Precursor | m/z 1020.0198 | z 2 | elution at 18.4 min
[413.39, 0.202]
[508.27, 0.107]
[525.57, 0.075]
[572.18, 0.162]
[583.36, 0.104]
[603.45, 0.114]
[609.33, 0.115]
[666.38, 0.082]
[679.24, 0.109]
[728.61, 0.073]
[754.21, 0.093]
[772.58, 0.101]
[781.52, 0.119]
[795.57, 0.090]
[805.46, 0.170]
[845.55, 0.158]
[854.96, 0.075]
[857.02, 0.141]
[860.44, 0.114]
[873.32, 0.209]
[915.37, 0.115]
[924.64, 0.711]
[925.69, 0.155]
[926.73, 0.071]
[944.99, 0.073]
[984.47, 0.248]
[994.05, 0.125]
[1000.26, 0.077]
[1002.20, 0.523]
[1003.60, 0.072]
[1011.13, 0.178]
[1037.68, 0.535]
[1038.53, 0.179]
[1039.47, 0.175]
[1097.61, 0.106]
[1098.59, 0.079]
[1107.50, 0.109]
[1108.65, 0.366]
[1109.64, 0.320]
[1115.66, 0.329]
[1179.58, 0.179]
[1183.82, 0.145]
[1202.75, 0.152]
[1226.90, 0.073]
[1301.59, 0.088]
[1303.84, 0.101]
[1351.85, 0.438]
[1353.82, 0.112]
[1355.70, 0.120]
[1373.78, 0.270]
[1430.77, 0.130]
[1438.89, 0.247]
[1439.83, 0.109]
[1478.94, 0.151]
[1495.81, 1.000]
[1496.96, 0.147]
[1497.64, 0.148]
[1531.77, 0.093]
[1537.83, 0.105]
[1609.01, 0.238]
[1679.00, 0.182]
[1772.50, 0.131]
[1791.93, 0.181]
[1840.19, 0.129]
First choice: TVMVIGSGDAAIEEGTFLTK, 99%
Modified residues: none
Matched intensity: 64%
Bond coverage: 14 of 19
Observed mass: 2038.025 Da
What each peak is:
y4: 508.27
y5: 609.33
y6: 666.38
y7: 795.57
y8: 924.64
y9: 1037.68
y10: 1108.65
y11: 1179.58
y13: 1351.85
y14: 1438.89
y15: 1495.81
y16: 1609.01
b9: 860.44
b12: 1115.66
b14: 1373.78
b15: 1430.77
b16: 1531.77
b17: 1679.00
b18: 1791.93
b4-H2O: 413.39
b6-H2O: 583.36
b8-NH3: 728.61
b11-H2O: 984.47
b12-H2O: 1097.61
b13-H2O: 1226.90
b14-H2O: 1355.70
precursor-H2O++: 1011.13
y8 isotope: 925.69
y9 isotope: 1038.53
b12-H2O isotope: 1098.59
y10 isotope: 1109.64
y14 isotope: 1439.83
y15 isotope: 1496.96

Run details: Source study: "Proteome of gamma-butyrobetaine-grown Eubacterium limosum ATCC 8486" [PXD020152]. Sample from Eubacterium limosum. Digestion protease: trypsin. Which instrument? Orbitrap Fusion. Fragment m/z values are accurate only to about 0.5.